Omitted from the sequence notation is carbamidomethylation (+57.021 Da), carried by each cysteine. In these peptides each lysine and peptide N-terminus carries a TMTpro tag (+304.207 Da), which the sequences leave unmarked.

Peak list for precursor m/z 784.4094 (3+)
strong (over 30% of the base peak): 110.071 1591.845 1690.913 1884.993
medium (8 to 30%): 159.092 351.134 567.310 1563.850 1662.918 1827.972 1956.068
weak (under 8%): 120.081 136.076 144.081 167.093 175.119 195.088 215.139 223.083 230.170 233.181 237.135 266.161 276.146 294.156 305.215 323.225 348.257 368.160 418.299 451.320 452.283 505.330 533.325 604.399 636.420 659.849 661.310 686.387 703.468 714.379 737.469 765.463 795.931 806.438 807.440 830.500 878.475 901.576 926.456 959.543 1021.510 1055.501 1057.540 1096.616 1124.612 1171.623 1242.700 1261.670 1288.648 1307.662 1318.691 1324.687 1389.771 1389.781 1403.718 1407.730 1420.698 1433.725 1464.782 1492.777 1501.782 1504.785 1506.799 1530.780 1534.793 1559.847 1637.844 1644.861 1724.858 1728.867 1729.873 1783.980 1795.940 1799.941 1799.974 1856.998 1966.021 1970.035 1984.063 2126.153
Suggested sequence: FDFPDELRPAVVHGVWY
Estimated confidence: secure
Alternative assignments: none close
Chemical formula: C107[13C]7H160N24[15N]2O28
Matched intensity: 77%
Bond coverage: 12 of 16
From protein: Myelin-associated glycoprotein (Mag, P07722)
Position in protein: 44-60
Species: Rattus norvegicus
Assigned peaks: b12 = 1690.913, immonium H = 110.071, b11 = 1591.845, b14 = 1884.993, a12 = 1662.918, immonium W = 159.092, b13 = 1827.972, a11 = 1563.850, b2 = 567.310, a15 = 1956.068, b10 = 1492.777, b3 = 714.379, HG internal = 195.088, b5 = 926.456, b8 = 1324.687, b15 = 1984.063, a13 = 1799.974, b6 = 1055.501, immonium F = 120.081, VHG internal = 294.156, y2 = 368.160, a14 = 1856.998, immonium Y = 136.076, y14 = 1637.844, b1 = 452.283, cleaved tag = 305.215, y5 = 661.310, HG-CO internal = 167.093, b8-NH3 = 1307.662, b9-H2O = 1403.718, VH internal = 237.135, a10 = 1464.782, a3 = 686.387

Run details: The sample analysed here came from Rattus norvegicus. Sample conditions: material: hippocampus; time: young adult (8 weeks old at start); tmt mix: ethanol gavage and water gavage rats; fraction: 6. The digestion used trypsin. The mass spectrometer used for acquisition was Q Exactive HF.